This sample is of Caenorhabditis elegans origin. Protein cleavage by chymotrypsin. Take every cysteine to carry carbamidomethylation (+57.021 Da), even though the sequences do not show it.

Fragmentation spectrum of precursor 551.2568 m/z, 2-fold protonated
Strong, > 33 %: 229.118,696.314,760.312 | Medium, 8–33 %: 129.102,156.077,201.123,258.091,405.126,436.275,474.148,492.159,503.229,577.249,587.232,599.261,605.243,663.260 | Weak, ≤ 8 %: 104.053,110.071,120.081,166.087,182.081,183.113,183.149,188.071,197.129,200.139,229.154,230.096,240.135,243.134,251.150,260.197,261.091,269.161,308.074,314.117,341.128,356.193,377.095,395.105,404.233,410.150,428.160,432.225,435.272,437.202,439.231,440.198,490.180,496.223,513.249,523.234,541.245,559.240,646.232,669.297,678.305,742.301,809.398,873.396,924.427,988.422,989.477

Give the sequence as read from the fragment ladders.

The uncharged mass of the precursor at m/z 551.2568 (2+) is 1100.499 Da.

y ions in order from the C-terminus, measured from water plus a proton (19.018):
y1 156.077: +137.059 = H
y2 269.161: +113.084 = L/I
y3 356.193: +87.032 = S
y4 503.229: +147.036 = M(+15.99)
y5 663.260: +160.031 = C(+57.02)
y6 760.312: +97.052 = P
y7 873.396: +113.084 = L/I
y8 988.422: +115.026 = D
Last y -> MH+ (whole peptide): 113.08 = L/I

IDIPCM(+15.99)SIH, calculated mass 1100.499 Da, is the peptide that was matched. The masses do not tell L from I, so that choice is not read from the ladders.

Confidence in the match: confident, 99%
Peak identities:
156.077 y1
269.161 y2
356.193 y3
503.229 y4
663.260 y5
760.312 y6
873.396 y7
437.202 y7^2+
988.422 y8
229.118 b2
251.150 y2-H2O
439.231 y4-CH4SO
599.261 y5-CH4SO
696.314 y6-CH4SO
742.301 y6-H2O
809.398 y7-CH4SO
924.427 y8-CH4SO
201.123 a2
230.096 internal PC-CO
258.091 internal PC
308.074 internal CM(+15.99)
377.095 internal CM(+15.99)S-H2O
395.105 internal CM(+15.99)S
405.126 internal PCM(+15.99)
492.159 internal PCM(+15.99)S
605.243 internal PCM(+15.99)SI
104.053 imm(M)
110.071 imm(H)